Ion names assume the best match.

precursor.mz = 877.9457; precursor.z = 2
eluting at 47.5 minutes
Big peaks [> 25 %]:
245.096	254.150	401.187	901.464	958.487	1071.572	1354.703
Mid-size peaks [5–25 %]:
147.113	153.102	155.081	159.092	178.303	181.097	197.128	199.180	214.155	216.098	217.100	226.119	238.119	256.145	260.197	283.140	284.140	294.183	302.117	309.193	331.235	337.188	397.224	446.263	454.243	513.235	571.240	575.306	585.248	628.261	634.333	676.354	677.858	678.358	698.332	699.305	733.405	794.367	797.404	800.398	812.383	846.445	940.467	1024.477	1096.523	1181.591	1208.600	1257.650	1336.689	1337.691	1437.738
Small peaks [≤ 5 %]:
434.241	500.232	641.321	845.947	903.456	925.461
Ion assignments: 147.113 = y1, 155.081 = internal GP, 159.092 = imm(W), 217.100 = internal PM[+15.9949]-CO, 226.119 = internal PQ, 245.096 = internal PM[+15.9949], 254.150 = b3, 256.145 = internal PW-CO, 260.197 = y2, 283.140 = internal GPQ, 284.140 = internal PW, 302.117 = internal GPM[+15.9949], 331.235 = y3, 337.188 = b4-CH4SO, 397.224 = internal PWL, 401.187 = b4, 434.241 = b5-CH4SO, 446.263 = y4, 454.243 = internal PWLG, 571.240 = internal PQTED, 575.306 = y5, 676.354 = y6, 677.858 = y12²⁺, 678.358 = y12²⁺ isotope, 698.332 = internal PM[+15.9949]PWLG, 733.405 = b7-CH4SO, 797.404 = b7, 845.947 = precursor-CH4SO²⁺, 846.445 = precursor-CH4SO²⁺ isotope, 901.464 = y8, 958.487 = y9, 1071.572 = y10, 1257.650 = y11, 1336.689 = y12-H2O, 1337.691 = y12-H2O isotope, 1354.703 = y12, 1437.738 = y13-CH4SO
Possible identities: {"VGPM[+15.9949]PWLGPQTEDAIK": "99%"}
Chemical formula: C79H123N19O24S
Theoretical neutral mass: 1753.8709 Da
Error: +3.4 ppm
Explained intensity: 76%
Cleavages seen: 12 of 15
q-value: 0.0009
Precursor neutral mass: 1753.877 Da
Order not shown by the fragments: V1-P3, P9-Q10

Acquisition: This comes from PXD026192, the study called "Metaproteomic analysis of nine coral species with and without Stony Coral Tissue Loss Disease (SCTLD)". Recorded for this sample: organism: Pseudodiploria clivosa; material: coral nubbin (tissue with skeleton). Proteins were subjected to digestion with trypsin. The data come from Orbitrap Fusion Lumos.